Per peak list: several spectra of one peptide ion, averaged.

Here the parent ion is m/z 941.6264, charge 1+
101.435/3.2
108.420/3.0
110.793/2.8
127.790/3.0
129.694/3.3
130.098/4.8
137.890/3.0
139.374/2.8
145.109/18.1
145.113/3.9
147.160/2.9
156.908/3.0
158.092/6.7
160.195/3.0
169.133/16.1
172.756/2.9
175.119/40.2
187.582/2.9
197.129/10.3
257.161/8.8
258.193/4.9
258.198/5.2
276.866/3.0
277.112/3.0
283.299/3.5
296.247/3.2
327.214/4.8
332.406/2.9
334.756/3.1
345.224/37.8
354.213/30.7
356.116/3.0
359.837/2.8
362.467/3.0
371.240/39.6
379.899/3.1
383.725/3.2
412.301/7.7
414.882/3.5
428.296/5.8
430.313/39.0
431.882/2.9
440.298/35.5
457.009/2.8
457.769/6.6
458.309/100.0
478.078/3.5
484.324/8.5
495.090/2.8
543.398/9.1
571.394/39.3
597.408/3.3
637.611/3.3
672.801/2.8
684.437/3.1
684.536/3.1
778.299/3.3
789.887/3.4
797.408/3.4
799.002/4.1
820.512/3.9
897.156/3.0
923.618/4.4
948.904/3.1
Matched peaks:
| m/z | ion |
|---|---|
| 175.12 | y1 +R |
| 371.24 | y3 +PV |
| 484.32 | y4 +L |
| 597.41 | y5 +L |
| 684.44 | y6 +S |
| 258.19 | b1 +[+144.1021]-I |
| 345.22 | b2 +S |
| 458.31 | b3 +L |
| 571.39 | b4 +L |
| 430.31 | a3 |
| 543.40 | a4 |
| 923.62 | p-H2O |
| 169.13 | int. PV-CO |
| 197.13 | int. PV |
| 145.11 | whole tag |
Call: [+144.1021]-ISLLPVR, very strong
Mods: an iTRAQ 4-plex tag on the N-terminus
Chemical formula: C41[13C]3H80N11[15N]O10
Calculated mass: 940.6191 Da
Explained intensity: 61%
Cleavages seen: 5 of 6
Order taken from the database: P5-V6

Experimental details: The material is from Plasmodium falciparum. The spectra were recorded with HCD fragmentation.